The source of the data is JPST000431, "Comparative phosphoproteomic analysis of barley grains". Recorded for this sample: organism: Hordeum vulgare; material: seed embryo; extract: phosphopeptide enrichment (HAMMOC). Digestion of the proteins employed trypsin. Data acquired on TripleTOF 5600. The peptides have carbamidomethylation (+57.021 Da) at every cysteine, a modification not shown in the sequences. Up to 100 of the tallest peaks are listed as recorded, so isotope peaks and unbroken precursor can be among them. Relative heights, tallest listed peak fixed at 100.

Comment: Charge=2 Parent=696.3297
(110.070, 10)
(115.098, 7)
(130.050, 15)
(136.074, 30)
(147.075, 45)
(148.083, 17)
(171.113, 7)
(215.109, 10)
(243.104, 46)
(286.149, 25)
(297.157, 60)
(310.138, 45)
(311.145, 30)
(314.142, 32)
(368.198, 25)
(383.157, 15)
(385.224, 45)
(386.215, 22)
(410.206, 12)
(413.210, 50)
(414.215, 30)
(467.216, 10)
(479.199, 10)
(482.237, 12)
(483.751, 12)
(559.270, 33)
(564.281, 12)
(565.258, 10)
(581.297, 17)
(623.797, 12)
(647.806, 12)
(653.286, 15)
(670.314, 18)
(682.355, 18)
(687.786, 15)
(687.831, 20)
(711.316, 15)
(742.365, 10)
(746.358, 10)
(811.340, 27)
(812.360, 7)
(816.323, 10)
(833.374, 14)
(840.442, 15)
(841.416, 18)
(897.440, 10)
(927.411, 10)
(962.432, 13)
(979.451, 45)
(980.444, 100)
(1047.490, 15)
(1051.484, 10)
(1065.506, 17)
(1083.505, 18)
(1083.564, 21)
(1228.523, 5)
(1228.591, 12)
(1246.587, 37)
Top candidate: VGGGAAPATGTGGQYQ
How sure: 0.90
Close rivals: none
Theoretical neutral mass: 1390.6477 Da | Error: -2.1 ppm | Explained intensity: 37% | Bonds covered: 7 of 15 | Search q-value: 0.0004 | Order taken from the database: V1-A6, P7-A8, T11-G12, G13-Q14
Peak annotations: 147.08 [y1], 310.14 [y2], 653.29 [y6], 811.34 [y8], 979.45 [y10], 413.21 [b6], 581.30 [b8], 682.36 [b9], 897.44 [b12], 130.05 [y1-NH3], 962.43 [y10-NH3], 1065.51 [b14-NH3], 687.83 [precursor-NH3++], 297.16 [int(GAAP)], 136.07 [Y immonium], 414.22 [b6 13C]